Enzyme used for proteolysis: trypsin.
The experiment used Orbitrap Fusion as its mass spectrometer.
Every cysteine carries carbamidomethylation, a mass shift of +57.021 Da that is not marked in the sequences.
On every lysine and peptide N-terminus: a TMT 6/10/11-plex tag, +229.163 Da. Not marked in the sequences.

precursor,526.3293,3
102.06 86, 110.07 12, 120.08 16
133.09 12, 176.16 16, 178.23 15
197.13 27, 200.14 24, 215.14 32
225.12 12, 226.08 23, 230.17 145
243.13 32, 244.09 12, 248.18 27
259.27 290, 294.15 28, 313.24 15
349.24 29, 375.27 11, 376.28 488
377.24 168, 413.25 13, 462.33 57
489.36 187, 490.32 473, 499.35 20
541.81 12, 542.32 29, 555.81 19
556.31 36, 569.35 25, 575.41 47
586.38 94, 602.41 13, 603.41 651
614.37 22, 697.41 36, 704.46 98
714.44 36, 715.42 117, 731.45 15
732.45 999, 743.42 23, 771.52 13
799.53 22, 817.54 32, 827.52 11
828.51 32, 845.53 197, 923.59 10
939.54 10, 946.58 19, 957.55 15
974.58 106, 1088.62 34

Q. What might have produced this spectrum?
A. FLIELENLK (very high)

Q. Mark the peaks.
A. 102.06 [E immonium], 120.08 [F immonium], 215.14 [internal IE-28], 225.12 [internal IE-18], 226.08 [internal EN-18], 230.17 [cleaved tag], 243.13 [internal IE], 244.09 [internal EN], 349.24 [a1], 376.28 [y1], 377.24 [b1], 462.33 [a2], 489.36 [y2], 490.32 [b2], 575.41 [a3], 586.38 [y3-17], 603.41 [b3], 704.46 [a4], 714.44 [b4-18], 715.42 [y4-17], 732.45 [b4], 817.54 [a5], 827.52 [b5-18], 828.51 [y5-17], 845.53 [b5], 946.58 [a6], 957.55 [y6-17], 974.58 [b6], 1088.62 [b7]